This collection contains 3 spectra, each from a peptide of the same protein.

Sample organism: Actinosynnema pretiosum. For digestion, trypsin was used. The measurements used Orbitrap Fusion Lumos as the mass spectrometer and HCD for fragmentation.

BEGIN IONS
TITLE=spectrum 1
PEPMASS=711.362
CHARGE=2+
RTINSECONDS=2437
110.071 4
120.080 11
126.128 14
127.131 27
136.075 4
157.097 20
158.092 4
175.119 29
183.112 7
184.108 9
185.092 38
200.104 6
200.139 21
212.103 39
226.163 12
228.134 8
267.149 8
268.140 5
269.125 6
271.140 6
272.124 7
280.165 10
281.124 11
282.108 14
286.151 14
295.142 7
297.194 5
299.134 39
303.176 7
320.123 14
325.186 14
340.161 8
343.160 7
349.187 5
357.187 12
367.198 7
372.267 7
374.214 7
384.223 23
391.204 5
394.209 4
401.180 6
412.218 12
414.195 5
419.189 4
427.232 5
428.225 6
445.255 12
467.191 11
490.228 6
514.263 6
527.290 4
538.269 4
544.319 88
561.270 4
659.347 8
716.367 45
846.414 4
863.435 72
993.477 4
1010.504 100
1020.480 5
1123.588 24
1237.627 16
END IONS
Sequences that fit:
1. SPNIFFGDVAAQR - very high
Marked peaks: y1 = 175.119 | y2 = 303.176 | y3 = 374.214 | y4 = 445.255 | y5 = 544.319 | y6 = 659.347 | y7 = 716.367 | y8 = 863.435 | y9 = 1010.504 | y10 = 1123.588 | y11 = 1237.627 | b2 = 185.092 | b3 = 299.134 | b4 = 412.218 | y1-NH3 = 158.092 | y2-NH3 = 286.151 | y3-NH3 = 357.187 | y4-NH3 = 428.225 | y5-NH3 = 527.290 | y8-NH3 = 846.414 | y9-NH3 = 993.477 | b3-H2O = 281.124 | b3-NH3 = 282.108 | b4-H2O = 394.209 | a2 = 157.097 | a3 = 271.140 | a4 = 384.223 | internal PN-CO = 184.108 | internal AQ = 200.104 | internal NI-CO = 200.139 | internal PN = 212.103 | internal NI = 228.134 | internal FF-CO = 267.149 | internal GDV = 272.124 | internal FF = 295.142 | internal FGD = 320.123 | internal PNI = 325.186 | internal GDVA = 343.160 | internal FGDV = 419.189 | internal FFGD = 467.191 | immonium F = 120.080

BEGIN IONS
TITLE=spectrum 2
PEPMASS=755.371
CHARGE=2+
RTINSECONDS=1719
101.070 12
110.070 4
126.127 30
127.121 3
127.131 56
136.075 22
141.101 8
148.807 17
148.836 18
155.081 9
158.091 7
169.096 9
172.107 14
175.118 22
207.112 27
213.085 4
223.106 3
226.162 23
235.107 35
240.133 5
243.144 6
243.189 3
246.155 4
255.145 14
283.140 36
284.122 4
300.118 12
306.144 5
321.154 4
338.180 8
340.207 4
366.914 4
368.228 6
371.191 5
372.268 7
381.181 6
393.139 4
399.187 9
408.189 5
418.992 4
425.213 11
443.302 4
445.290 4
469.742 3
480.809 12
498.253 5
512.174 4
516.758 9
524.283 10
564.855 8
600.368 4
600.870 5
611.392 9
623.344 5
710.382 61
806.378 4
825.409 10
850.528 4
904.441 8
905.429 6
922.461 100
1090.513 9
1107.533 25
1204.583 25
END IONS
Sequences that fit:
1. YAAPGQPDSVVSYR - very high
Marked peaks: y1 = 175.118 | y2 = 338.180 | y3 = 425.213 | y4 = 524.283 | y5 = 623.344 | y6 = 710.382 | y7 = 825.409 | y8 = 922.461 | y10 = 1107.533 | y11 = 1204.583 | b2 = 235.107 | b3 = 306.144 | y1-NH3 = 158.091 | y2-NH3 = 321.154 | y3-NH3 = 408.189 | y8-H2O = 904.441 | y8-NH3 = 905.429 | y9-H2O++ = 516.758 | y10-NH3 = 1090.513 | a2 = 207.112 | internal AP-CO = 141.101 | internal PG = 155.081 | internal AP = 169.096 | internal PD = 213.085 | internal AAP = 240.133 | internal PGQ = 283.140 | internal PDS = 300.118 | internal PDSV = 399.187 | internal PDSVV = 498.253 | immonium Q = 101.070 | immonium Y = 136.075

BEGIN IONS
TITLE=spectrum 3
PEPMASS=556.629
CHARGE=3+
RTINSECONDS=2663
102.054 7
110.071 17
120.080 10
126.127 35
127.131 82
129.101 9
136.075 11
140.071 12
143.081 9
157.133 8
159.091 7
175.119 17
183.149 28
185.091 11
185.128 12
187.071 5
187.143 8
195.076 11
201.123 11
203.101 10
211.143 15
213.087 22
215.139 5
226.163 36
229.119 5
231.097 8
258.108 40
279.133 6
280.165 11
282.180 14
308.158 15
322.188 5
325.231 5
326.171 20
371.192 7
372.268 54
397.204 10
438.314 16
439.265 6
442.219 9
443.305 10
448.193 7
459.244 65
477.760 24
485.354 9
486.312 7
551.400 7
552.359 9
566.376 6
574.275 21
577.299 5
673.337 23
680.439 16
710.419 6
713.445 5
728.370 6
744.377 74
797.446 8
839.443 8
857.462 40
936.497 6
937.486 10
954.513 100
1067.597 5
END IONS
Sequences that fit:
1. ETLAADLPLAVDHFR - very high
Marked peaks: y1 = 175.119 | y2 = 322.188 | y3 = 459.244 | y4 = 574.275 | y5 = 673.337 | y6 = 744.377 | y7 = 857.462 | y8 = 954.513 | y8++ = 477.760 | y9 = 1067.597 | b2 = 231.097 | y3-NH3 = 442.219 | y7-H2O = 839.443 | y8-H2O = 936.497 | y8-NH3 = 937.486 | b2-H2O = 213.087 | b3-H2O = 326.171 | b4-H2O = 397.204 | a1 = 102.054 | a2 = 203.101 | internal AA = 143.081 | internal LA-CO = 157.133 | internal LP-CO = 183.149 | internal LA = 185.128 | internal AD = 187.071 | internal TL-CO = 187.143 | internal DL-CO = 201.123 | internal LP = 211.143 | internal TL = 215.139 | internal DL = 229.119 | internal AAD = 258.108 | internal PLA = 282.180 | internal LAAD = 371.192 | immonium H = 110.071 | immonium F = 120.080

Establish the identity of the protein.
Aldehyde dehydrogenase family protein (KCV87_15035, A0AA45R6Y7).

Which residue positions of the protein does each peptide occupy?
YAAPGQPDSVVSYR (4-17), ETLAADLPLAVDHFR (113-127), SPNIFFGDVAAQR (268-280).

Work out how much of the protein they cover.
The coverage comes to 42 of 507 residues, or 8%.